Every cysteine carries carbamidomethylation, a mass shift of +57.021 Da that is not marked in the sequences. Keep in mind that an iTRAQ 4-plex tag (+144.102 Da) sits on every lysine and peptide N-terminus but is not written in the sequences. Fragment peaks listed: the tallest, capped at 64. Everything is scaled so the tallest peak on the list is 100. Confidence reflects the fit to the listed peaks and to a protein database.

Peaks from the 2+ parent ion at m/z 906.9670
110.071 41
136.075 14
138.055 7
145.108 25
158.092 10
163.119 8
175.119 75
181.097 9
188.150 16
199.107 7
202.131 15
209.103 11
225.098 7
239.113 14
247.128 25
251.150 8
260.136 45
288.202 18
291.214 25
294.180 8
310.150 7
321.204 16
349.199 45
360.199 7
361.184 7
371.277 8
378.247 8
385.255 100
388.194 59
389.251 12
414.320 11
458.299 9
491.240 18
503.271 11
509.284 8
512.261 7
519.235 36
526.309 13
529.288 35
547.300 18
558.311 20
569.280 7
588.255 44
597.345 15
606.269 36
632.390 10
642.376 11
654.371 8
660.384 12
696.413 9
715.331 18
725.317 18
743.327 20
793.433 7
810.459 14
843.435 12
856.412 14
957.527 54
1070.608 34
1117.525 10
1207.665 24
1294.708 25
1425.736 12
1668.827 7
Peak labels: 175.119: y1 +R, 288.202: y2 +L, 389.251: y3 +T, 526.309: y4 +H, 597.345: y5 +A, 696.413: y6 +V, 810.459: y7 +N, 957.527: y8 +F, 1070.608: y9 +L, 1207.665: y10 +H, 1294.708: y11 +S, 1425.736: y12 +M, 260.136: b1 +D, 388.194: b2 +Q, 519.235: b3 +M, 606.269: b4 +S, 743.327: b5 +H, 856.412: b6 +L, 1117.525: b8 +FN, 158.092: y1-NH3, 509.284: y4-NH3, 793.433: y7-NH3, 588.255: b4-H2O, 725.317: b5-H2O, 360.199: a2, 491.240: a3, 715.331: a5, 209.103: internal-AH, 225.098: internal-SH, 239.113: internal-HT, 251.150: internal-HL, 310.150: internal-AHT, 361.184: internal-FNV, 512.261: internal-HLFN, 110.071: imm H, 145.108: cleaved tag
Possible identities:
1. DQMSHLFNVAHTLR	high
Formula: C76[13C]3H125N24[15N]O22S; Monoisotopic mass: 1811.9223 Da; Precursor error: -1.6 ppm; Explained intensity: 62%; Cleavages seen: 13 of 13; Order not shown by the fragments: none

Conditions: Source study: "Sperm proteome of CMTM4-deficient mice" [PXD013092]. Organism of origin: Mus musculus. Experimental condition: material: sperm; itraq mix: Cmtm4 knockout and wild type. The digesting enzyme was trypsin. These spectra were measured on Q Exactive.